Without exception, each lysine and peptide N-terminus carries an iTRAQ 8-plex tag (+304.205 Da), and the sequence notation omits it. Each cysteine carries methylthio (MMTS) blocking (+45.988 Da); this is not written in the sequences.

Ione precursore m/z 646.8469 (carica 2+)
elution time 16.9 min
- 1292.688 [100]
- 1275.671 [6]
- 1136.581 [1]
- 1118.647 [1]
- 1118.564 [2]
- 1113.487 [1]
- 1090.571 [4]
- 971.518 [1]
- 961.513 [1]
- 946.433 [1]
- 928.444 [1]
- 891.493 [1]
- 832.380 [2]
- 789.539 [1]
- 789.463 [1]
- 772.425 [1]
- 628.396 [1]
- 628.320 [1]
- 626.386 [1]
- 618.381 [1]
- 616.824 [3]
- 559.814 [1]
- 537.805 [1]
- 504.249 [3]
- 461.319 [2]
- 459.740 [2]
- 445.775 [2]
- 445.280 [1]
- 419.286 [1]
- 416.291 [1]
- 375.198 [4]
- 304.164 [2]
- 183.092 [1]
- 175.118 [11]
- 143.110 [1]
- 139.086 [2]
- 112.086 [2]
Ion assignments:
| m/z | ion |
|---|---|
| 1292.688 | precursor |
| 175.118 | y1 |
| 375.198 | y3 |
| 504.249 | y4 |
| 1118.564 | b7 |
| 832.380 | y7 |
| 112.086 | immonium R-NH3 |
| 304.164 | y2 |
| 461.319 | b1 |
| 971.518 | b6-H2O |
| 772.425 | b4-NH3 |
| 789.463 | b4 |
What it could be:
#1 RAQEEAER (secure)
Mods: only the fixed ones; Share of listed intensity explained: 77%; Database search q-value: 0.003; Protein match: Ezrin (EZR, P15311); Residues: 381-388; Order taken from the database: A2-E4

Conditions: Origin (species): Homo sapiens. Conditions of this sample: strain: Calu-3; material: cells. Protease: trypsin. Instrument: TripleTOF 5600.